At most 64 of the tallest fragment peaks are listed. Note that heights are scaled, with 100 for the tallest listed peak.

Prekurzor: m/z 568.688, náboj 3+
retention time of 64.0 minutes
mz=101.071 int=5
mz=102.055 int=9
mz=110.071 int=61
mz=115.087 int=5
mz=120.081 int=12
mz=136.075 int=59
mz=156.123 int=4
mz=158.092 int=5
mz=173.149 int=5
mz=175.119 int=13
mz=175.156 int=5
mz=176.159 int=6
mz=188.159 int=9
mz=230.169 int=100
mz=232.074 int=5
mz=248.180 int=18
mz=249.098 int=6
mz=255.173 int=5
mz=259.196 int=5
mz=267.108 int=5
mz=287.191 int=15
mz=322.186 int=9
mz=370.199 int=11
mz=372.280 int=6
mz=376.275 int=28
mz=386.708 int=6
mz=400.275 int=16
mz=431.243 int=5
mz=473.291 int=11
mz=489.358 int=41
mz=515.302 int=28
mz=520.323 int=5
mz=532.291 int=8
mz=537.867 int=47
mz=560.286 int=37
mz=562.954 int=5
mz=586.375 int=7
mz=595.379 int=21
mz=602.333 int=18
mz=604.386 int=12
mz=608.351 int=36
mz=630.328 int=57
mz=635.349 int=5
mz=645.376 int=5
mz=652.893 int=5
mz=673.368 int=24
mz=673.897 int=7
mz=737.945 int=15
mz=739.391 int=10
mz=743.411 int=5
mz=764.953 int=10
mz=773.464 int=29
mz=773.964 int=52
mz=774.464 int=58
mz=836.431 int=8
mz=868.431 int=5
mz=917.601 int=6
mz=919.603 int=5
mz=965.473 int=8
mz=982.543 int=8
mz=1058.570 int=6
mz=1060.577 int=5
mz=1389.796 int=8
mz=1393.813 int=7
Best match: [TMT6plex]-GLDDIK[TMT6plex]DLK[TMT6plex] (0.99)
Modifications: a TMT 6/10/11-plex tag on the N-terminus, a TMT 6/10/11-plex tag on K6 and a TMT 6/10/11-plex tag on K9
Chemical formula: C68[13C]12H137N14[15N]3O22
Calculated mass: 1703.0438 Da
Intensity explained: 43%
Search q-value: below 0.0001
Protein's organism: Mus musculus
Precursor neutral mass: 1703.042 Da
Residues the ladder does not order: none
Ion assignments: 230.169 (whole tag), 259.196 (a1), 287.191 (b1), 372.280 (a2), 376.275 (y1), 400.275 (b2), 473.291 (y8^3+), 489.358 (y2), 515.302 (b3), 537.867 (y5^2+), 586.375 (y3-H2O), 595.379 (y6^2+), 602.333 (a4), 604.386 (y3), 608.351 (b7^2+), 630.328 (b4), 652.893 (y7^2+), 743.411 (b5)

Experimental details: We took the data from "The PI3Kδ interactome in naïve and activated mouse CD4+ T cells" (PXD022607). Sample origin: Mus musculus. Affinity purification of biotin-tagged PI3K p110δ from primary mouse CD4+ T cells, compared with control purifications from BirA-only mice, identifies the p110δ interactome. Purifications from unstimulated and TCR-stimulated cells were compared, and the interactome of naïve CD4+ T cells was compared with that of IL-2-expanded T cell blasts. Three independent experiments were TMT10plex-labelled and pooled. Sample conditions: material: CD4+ T cell blasts; extract: streptavidin affinity purification; mixed: p110δ-AviTag vs control pull-down, unstimulated vs TCR-stimulated. Protease for the digest: trypsin. MS2 spectra: HCD, acquired on Q Exactive Plus.